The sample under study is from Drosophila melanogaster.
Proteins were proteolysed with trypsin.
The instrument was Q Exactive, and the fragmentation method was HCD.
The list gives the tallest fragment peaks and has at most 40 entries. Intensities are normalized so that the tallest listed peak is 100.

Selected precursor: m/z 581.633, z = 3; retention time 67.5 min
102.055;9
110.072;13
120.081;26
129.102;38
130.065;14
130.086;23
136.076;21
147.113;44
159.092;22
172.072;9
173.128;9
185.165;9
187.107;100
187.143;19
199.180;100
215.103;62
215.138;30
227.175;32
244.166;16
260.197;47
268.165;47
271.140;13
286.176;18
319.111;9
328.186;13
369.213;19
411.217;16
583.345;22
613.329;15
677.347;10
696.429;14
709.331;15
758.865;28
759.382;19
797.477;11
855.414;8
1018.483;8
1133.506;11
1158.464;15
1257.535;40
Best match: none found